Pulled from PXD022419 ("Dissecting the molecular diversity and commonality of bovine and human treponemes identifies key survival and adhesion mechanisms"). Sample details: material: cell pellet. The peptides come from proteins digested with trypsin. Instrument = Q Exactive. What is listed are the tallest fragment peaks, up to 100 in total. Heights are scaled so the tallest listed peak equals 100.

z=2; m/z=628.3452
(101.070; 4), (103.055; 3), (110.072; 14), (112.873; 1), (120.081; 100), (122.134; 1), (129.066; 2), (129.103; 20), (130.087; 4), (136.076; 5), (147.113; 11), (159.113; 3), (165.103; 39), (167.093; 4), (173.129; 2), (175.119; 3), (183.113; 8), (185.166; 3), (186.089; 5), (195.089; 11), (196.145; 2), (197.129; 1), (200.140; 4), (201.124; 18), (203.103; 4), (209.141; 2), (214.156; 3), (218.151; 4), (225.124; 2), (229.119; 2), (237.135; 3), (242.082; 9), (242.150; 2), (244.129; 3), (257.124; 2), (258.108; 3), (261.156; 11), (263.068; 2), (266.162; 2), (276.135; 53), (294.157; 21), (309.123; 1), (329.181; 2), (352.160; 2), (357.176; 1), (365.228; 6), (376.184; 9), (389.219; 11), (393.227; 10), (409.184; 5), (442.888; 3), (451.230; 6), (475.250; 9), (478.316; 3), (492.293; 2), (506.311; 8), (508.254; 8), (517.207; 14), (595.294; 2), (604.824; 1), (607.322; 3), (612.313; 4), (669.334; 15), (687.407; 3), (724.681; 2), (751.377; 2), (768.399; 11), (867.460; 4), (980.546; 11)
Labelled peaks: {"147.113": "y1 +K", "261.156": "y2 +N", "376.184": "y3 +D", "475.250": "y4 +V", "612.313": "y5 +H", "669.334": "y6 +G", "768.399": "y7 +V", "980.546": "y9 +LV", "276.135": "b2 +FQ", "389.219": "b3 +L", "129.103": "y1-H2O", "130.087": "y1-NH3", "244.129": "y2-NH3", "751.377": "y7-NH3", "167.093": "int. GH-CO", "195.089": "int. GH", "209.141": "int. HV-CO", "214.156": "int. QL-CO", "237.135": "int. HV", "242.150": "int. QL", "294.157": "int. VGH", "352.160": "int. HVD", "393.227": "int. VVGH", "409.184": "int. GHVD", "101.070": "Q immonium", "110.072": "H immonium", "120.081": "F immonium"}
Best match: FQLVVGHVDNK
Estimated confidence: 0.99
Chemical formula: C57H90N16O16; Monoisotopic mass: 1254.6721 Da; Mass error: +3.0 ppm; Protein: Large ribosomal subunit protein uL29 (rpmC, A0A0B7GXN8); Residues: 30-40; Order not shown by the fragments: F1-Q2